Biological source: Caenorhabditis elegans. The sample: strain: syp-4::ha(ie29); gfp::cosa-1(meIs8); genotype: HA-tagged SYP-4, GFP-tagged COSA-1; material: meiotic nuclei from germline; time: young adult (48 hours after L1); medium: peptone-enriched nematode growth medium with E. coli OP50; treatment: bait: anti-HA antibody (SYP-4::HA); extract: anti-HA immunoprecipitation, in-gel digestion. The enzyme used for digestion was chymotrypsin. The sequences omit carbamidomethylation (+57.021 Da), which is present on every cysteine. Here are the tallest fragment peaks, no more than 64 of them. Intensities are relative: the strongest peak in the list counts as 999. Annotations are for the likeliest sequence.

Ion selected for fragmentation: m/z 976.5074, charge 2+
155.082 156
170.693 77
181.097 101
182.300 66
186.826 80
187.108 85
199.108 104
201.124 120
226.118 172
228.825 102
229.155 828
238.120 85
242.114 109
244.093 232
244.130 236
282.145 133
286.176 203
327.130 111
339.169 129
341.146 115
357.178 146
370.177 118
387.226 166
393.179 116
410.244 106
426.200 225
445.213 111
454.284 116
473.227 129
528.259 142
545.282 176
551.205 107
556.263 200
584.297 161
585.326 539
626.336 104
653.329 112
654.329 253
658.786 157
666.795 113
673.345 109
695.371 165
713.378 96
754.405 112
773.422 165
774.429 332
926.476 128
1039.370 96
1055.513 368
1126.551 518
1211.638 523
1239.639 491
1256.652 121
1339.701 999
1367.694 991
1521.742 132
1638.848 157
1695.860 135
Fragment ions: y2 = 229.16; y3 = 286.18; y4 = 387.23; y6 = 585.33; y7 = 713.38; b9 = 926.48; b10 = 1055.51; b10(2+) = 528.26; b11 = 1126.55; b12 = 1239.64; b13 = 1367.69; y7-H2O = 695.37; a2 = 187.11; a12 = 1211.64; a13 = 1339.70; EGG internal = 244.09; EGGL internal = 357.18; AIQP internal = 410.24
ID: DVAQREGGLEAIQPTTGPL
Est. probability: 0.90
Molecular formula: C83H138N24O30
Monoisotopic mass: 1951.0011 Da
Precursor mass error: -0.4 ppm
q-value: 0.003
Protein match: Splicing factor U2AF 65 kDa subunit (uaf-1, P90978)
Species: Caenorhabditis elegans
Observed mass: 1951.000 Da
Residues the ladder does not order: D1-L9, P14-T15, P18-L19